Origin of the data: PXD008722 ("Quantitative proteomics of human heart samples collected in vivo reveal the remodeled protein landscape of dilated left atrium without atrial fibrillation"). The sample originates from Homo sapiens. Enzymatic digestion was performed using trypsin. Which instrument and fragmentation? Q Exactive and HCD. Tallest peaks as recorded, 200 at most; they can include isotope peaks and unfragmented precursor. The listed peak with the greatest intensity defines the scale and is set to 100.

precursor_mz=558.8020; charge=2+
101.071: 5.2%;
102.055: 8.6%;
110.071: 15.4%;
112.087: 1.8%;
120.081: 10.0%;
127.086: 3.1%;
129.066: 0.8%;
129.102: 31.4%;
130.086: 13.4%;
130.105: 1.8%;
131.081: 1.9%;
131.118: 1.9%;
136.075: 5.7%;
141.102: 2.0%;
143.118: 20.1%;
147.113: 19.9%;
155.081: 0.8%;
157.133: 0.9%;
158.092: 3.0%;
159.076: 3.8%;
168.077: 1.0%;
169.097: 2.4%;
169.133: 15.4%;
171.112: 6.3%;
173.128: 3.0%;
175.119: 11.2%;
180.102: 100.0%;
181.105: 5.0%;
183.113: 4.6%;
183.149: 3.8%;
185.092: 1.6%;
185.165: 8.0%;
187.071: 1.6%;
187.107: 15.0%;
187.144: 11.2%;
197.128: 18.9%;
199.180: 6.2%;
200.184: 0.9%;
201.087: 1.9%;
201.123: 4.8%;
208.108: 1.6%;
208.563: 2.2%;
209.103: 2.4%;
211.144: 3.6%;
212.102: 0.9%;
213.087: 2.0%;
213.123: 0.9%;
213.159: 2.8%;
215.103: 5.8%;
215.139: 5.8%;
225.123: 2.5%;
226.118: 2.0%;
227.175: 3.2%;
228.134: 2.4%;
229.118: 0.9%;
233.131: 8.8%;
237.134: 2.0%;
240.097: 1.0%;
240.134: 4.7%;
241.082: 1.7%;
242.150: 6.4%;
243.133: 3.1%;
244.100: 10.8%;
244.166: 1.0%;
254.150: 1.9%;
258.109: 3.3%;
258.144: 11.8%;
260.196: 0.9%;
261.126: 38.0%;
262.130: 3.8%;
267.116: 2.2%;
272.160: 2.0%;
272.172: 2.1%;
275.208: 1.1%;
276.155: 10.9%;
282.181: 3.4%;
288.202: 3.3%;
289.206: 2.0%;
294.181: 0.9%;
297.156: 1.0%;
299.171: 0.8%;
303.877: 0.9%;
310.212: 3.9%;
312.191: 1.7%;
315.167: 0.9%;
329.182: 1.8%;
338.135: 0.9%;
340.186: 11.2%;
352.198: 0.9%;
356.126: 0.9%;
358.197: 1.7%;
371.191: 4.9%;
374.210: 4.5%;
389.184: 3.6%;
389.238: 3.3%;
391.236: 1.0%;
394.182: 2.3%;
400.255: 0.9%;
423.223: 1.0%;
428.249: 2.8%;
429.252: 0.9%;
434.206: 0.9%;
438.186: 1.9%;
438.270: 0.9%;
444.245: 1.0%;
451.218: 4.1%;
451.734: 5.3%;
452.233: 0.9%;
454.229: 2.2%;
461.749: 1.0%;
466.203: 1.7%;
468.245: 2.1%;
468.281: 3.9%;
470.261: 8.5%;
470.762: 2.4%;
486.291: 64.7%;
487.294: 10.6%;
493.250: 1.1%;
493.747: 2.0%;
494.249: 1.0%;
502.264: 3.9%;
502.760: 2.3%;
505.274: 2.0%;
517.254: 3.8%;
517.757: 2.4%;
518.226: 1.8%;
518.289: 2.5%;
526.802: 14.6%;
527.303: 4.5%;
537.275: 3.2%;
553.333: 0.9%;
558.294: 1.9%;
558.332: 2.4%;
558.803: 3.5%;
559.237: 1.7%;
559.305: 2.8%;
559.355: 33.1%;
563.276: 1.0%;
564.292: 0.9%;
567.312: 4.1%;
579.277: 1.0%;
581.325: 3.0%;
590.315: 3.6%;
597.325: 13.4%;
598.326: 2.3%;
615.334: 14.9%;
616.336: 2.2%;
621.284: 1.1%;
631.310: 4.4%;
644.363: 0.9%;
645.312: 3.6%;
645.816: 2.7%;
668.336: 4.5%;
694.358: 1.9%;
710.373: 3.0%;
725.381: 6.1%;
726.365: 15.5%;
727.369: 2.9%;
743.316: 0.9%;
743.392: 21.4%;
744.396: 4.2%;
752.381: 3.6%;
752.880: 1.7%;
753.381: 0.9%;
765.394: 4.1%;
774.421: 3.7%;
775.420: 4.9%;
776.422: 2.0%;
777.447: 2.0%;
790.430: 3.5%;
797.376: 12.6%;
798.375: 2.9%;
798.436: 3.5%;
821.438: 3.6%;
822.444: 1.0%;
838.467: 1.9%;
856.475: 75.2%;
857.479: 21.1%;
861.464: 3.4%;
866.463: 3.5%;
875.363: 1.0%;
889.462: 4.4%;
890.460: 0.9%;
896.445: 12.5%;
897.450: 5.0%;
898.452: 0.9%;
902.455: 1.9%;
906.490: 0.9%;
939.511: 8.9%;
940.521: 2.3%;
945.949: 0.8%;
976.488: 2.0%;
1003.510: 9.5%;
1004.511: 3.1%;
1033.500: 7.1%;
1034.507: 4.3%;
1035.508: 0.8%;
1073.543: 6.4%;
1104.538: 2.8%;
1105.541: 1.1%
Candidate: LM[Oxidation]LQEPLEK
Confidence: very high
PTMs: oxidation on M2
Molecular formula: C49H85N11O16S
Monoisotopic mass: 1115.5896 Da
Error: -0.2 ppm
Cleavages seen: 8 of 8
From protein: Cytochrome c oxidase assembly protein COX19 (COX19, Q49B96)
Protein's organism: Homo sapiens
Observed mass: 1115.589 Da
What each peak is:
101.071 immonium Q
102.055 immonium E
129.102 y1-H2O
130.086 y1-NH3
130.105 y1-H2O 13C
147.113 y1
197.128 b2-CH4SO
233.131 a2
258.144 y2-H2O
261.126 b2
262.130 b2 13C
276.155 y2
310.212 b3-CH4SO
340.186 int EPL
371.191 int LQE
374.210 b3
389.184 int M[Oxidation]LQ
389.238 y3
438.270 b4-CH4SO
468.245 int LQEP
468.281 y4-H2O
486.291 y4
487.294 y4 13C
493.250 y8-H2O²⁺
493.747 y8-NH3²⁺
494.249 y8-NH3²⁺ 13C
502.264 b4
518.226 int M[Oxidation]LQE
526.802 parent-CH4SO²⁺
527.303 parent-CH4SO²⁺ 13C
558.803 parent²⁺
559.305 parent²⁺ 13C
567.312 b5-CH4SO
597.325 y5-H2O
598.326 y5-H2O 13C
615.334 y5
616.336 y5 13C
631.310 b5
725.381 y6-H2O
726.365 y6-NH3
727.369 y6-NH3 13C
743.392 y6
744.396 y6 13C
777.447 b7-CH4SO
838.467 y7-H2O
856.475 y7
857.479 y7 13C
906.490 b8-CH4SO
939.511 y8-CH4SO
940.521 y8-CH4SO 13C
1003.510 y8
1004.511 y8 13C